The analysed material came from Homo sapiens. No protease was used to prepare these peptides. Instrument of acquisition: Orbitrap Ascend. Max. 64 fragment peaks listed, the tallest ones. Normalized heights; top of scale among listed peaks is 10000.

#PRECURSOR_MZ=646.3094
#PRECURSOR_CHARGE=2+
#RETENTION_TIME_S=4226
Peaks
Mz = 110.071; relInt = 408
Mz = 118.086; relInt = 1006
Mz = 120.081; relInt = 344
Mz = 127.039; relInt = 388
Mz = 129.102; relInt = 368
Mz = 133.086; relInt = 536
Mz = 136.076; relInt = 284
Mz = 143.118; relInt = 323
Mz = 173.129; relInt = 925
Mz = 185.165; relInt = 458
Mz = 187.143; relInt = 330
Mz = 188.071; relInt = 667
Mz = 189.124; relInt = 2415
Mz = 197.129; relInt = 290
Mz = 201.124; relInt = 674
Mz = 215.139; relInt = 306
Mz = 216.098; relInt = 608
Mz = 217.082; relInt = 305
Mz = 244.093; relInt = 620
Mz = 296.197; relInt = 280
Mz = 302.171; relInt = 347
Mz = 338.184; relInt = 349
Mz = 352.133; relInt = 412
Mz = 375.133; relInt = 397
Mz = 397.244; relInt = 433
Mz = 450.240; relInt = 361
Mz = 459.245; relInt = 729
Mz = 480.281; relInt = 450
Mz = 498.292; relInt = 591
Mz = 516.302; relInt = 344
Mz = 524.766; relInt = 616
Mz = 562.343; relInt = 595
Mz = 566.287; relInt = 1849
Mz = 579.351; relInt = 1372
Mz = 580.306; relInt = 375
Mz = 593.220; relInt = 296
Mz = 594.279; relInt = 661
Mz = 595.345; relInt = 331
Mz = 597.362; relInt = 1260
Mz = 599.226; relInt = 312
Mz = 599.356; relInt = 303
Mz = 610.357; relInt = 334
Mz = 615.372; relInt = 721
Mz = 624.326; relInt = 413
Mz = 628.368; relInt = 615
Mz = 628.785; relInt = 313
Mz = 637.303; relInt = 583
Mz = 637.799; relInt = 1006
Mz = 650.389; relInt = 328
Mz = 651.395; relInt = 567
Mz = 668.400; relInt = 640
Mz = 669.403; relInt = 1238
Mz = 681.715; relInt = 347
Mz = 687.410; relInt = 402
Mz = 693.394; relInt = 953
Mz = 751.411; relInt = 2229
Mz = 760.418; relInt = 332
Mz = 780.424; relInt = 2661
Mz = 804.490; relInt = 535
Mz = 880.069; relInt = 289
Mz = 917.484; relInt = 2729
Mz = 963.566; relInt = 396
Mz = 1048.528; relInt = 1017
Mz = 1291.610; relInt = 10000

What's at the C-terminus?
Tyrosine, i.e. Y.

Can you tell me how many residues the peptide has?
Residues: 10.

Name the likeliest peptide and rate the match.
NEMHSLLERY
Match confidence: very strong
Lower-ranked matches: -

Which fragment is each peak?
  110.071 immonium H
  136.076 immonium Y
  216.098 a2
  244.093 b2
  338.184 y2
  375.133 b3
  450.240 y7-H2O(2+)
  459.245 y7(2+)
  524.766 y8(2+)
  580.306 y4
  599.226 b5
  637.303 prec-H2O(2+)
  637.799 prec-NH3(2+)
  693.394 y5
  780.424 y6
  917.484 y7
  1048.528 y8
  1291.610 prec

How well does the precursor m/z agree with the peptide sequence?
The m/z calculates to 646.3086, so the error is +1.2 ppm.